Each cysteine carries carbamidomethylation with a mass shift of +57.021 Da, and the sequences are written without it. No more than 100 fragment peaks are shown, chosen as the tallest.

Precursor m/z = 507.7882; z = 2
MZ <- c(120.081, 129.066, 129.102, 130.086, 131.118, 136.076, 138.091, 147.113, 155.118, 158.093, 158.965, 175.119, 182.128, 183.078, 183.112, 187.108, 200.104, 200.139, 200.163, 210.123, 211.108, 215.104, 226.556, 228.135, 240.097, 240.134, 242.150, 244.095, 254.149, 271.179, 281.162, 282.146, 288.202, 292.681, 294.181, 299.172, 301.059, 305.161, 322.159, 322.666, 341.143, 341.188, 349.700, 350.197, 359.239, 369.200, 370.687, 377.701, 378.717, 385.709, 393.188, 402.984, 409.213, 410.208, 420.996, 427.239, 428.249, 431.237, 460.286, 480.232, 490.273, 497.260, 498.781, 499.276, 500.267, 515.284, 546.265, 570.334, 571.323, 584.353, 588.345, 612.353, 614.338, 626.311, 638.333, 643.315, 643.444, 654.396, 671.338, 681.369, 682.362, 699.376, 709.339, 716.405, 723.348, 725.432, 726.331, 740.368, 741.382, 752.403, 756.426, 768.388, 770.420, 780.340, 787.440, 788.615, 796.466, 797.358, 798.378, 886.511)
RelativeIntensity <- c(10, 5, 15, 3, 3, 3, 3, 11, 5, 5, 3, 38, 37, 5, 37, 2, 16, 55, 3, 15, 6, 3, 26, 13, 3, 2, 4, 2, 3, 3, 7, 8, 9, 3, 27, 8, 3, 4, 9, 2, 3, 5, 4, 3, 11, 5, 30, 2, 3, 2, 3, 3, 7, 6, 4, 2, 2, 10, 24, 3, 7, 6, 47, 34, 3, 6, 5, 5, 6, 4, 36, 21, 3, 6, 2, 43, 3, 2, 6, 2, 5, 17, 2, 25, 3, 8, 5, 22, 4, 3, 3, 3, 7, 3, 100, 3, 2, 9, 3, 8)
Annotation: y1 = 175.119, y2 = 288.202, y3 = 359.239, y4 = 460.286, y5 = 588.345, y6 = 716.405, y7 = 787.440, y8 = 886.511, b2 = 228.135, b3 = 299.172, y1-NH3 = 158.093, y5-H2O = 570.334, y5-NH3 = 571.323, y6-NH3 = 699.376, y6-H2O(2+) = 349.700, y6-NH3(2+) = 350.197, y7-NH3 = 770.420, y7-NH3(2+) = 385.709, b2-H2O = 210.123, b2-NH3 = 211.108, b3-H2O = 281.162, b3-NH3 = 282.146, a2 = 200.139, a3 = 271.179, precursor-H2O(2+) = 498.781, precursor-NH3(2+) = 499.276, int AQ = 200.104
Putative IDs: {"QVAQQTALR": "confident"}
Modifications: none
Error: +0.1 ppm
Matched intensity: 50%
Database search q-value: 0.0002
Probably co-isolated: GGRVEIIANDQGHR, charge 3, m/z 507.93; its peaks: y3 = 369.200, y4 = 497.260, b7 = 725.432, y6 = 726.331, b8 = 796.466, y7 = 797.358

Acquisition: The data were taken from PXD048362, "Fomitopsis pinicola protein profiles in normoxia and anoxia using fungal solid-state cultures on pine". The sample originates from Fomitopsis pinicola. Proteins were subjected to digestion with trypsin. Spectra from Orbitrap Exploris 480.